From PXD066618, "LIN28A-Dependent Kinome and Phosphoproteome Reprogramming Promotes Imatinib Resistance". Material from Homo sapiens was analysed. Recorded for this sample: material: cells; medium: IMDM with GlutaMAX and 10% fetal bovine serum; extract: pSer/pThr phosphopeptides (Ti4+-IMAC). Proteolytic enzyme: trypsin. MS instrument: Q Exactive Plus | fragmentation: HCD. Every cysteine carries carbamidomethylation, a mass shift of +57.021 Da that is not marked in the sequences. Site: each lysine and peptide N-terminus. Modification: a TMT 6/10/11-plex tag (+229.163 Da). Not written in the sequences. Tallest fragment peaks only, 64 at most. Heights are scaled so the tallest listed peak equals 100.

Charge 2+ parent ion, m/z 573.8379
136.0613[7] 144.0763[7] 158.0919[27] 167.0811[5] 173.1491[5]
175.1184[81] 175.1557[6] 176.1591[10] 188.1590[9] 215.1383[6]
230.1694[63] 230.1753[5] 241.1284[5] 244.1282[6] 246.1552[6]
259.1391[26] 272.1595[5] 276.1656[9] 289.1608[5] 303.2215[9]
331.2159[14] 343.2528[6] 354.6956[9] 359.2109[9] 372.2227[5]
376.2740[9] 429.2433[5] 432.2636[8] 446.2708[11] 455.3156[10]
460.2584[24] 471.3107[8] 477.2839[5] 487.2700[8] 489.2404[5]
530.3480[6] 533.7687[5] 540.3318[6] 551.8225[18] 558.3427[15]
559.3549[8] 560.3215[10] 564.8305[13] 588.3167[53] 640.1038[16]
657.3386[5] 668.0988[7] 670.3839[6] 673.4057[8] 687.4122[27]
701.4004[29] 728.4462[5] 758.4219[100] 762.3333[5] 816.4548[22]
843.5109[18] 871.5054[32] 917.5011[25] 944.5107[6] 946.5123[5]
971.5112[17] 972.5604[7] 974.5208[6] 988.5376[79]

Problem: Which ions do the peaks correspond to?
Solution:
y1+ +R 175.1184
y2+ +T 276.1656
y4+ +GL 446.2708
y5+ +L 559.3549
y6+ +Q 687.4122
y7+ +E 816.4548
b1+ +T 331.2159
b2+ +E 460.2584
b3+ +Q 588.3167
b4+ +L 701.4004
b5+ +G 758.4219
b6+ +L 871.5054
b7+ +T 972.5604
y1-NH3+ 158.0919
y2-NH3+ 259.1391
y3-NH3+ 372.2227
y4-NH3+ 429.2433
y6-NH3+ 670.3839
a1+ 303.2215
a2+ 432.2636
a3+ 560.3215
a4+ 673.4057
a6+ 843.5109
precursor-H2O++ 564.8305
LT internal 215.1383
GLT internal 272.1595
tag ion 230.1694

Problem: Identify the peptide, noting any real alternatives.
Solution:
1. TEQLGLTR, probability 99%

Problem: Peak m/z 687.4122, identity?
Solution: The annotation at m/z 687.4122 is y6+, which stands for the last 6 residues (QLGLTR), charge 1+.

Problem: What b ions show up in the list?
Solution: b1, b2, b3, b4, b5, b6 and b7.

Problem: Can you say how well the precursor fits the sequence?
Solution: Calculation gives m/z 573.8376, hence an error of +0.5 ppm.